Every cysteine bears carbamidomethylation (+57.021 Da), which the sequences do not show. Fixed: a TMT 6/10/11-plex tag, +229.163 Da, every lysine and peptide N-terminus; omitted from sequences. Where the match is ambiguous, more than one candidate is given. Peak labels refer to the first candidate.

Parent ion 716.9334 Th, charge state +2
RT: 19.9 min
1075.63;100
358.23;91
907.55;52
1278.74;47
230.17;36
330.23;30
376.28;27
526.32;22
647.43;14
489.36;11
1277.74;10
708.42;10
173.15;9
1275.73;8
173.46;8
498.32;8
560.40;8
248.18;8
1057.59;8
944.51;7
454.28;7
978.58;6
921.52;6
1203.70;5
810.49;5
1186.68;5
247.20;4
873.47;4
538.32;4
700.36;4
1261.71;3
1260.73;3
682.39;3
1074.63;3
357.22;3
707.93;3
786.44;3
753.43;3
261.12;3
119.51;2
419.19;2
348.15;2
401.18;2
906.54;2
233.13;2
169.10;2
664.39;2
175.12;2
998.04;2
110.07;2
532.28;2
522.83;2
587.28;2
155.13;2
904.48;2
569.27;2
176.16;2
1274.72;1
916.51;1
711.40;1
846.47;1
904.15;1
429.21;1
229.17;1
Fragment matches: 376.28 y1 +K | 489.36 y2 +I | 560.40 y3 +A | 647.43 y4 +S | 810.49 y5 +Y | 907.55 y6 +P | 454.28 y6++ | 978.58 y7 +A | 1075.63 y8 +P | 538.32 y8++ | 358.23 b1 +Q | 526.32 b3 +PA | 786.44 b5 +PY | 873.47 b6 +S | 944.51 b7 +A | 1057.59 b8 +I | 330.23 a1 | 498.32 a3 | 916.51 a7 | 707.93 p-H2O++ | 708.42 p-NH3++ | 169.10 PA internal | 233.13 PY-CO internal | 261.12 PY internal | 348.15 PYS internal | 419.19 APYS internal | 429.21 PAPY internal | 532.28 PYSAI internal | 587.28 PAPYSA internal | 230.17 intact tag
Leading candidate: QPAPYSAIK, 0.99
PTMs: only the fixed ones
Elemental formula: C61[13C]8H111N13[15N]2O17
Mass error: +2.2 ppm
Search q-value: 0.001
Source protein: Glyceraldehyde-3-phosphate dehydrogenase, testis-specific (GAPDHS, O14556)
Species: Homo sapiens
Observed mass: 1431.852 Da
Specificity: one end was not made by the enzyme
Stretches of unproven order: none

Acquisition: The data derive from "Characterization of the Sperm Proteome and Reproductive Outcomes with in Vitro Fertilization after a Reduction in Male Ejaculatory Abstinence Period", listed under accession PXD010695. The sample is from Homo sapiens. Recorded for this sample: material: sperm from semen; clinical group: normal. Digested with trypsin. Measured on Orbitrap Fusion (HCD).